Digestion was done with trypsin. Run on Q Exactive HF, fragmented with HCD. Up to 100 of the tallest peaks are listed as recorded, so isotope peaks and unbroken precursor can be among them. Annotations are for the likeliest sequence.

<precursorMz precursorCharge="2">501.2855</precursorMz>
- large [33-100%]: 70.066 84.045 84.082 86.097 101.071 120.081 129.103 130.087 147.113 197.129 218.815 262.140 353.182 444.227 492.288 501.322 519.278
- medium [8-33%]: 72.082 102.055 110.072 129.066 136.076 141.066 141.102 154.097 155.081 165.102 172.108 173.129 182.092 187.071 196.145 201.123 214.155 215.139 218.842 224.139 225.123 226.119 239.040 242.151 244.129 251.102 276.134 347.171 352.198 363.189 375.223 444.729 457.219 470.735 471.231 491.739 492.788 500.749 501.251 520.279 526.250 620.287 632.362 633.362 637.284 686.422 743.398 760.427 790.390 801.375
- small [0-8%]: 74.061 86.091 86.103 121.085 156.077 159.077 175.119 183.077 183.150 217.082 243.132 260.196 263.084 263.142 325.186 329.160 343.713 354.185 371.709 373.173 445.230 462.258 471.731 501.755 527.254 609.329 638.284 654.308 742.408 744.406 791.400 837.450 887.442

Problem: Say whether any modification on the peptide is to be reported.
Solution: No.

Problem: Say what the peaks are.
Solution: 84.045 immonium Q-NH3, 84.082 immonium K-NH3, 86.097 immonium L/I, 101.071 a1, 129.103 y1-H2O, 130.087 y1-NH3, 147.113 y1, 214.155 a2, 224.139 b2-H2O, 225.123 b2-NH3, 242.151 b2, 244.129 y2-H2O, 262.140 y2, 263.142 y2 iso1, 352.198 b3-H2O, 353.182 b3-NH3, 354.185 b3-NH3 iso1, 371.709 y7-H2O 2+, 373.173 internal-GSLD, 375.223 y3, 462.258 y4, 492.288 precursor-H2O 2+, 492.788 precursor-H2O 2+ iso1, 519.278 y5, 520.279 y5 iso1, 609.329 b6-H2O, 632.362 y6, 633.362 y6 iso1, 742.408 y7-H2O, 743.398 y7-NH3, 744.406 y7-NH3 iso1, 760.427 y7, 837.450 b8-H2O

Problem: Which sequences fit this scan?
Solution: QLQLGSLDK
Confidence: 99%
Competing matches: none

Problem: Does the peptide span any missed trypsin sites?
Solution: It has none.

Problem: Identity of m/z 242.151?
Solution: At m/z 242.151 the ion is b2, which denotes the first 2 residues (QL), charge 1+.

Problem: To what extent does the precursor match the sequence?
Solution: The mass error is +1.1 ppm, as the calculated m/z is 501.2849.

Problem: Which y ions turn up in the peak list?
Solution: y1, y2, y3, y4, y5, y6 and y7.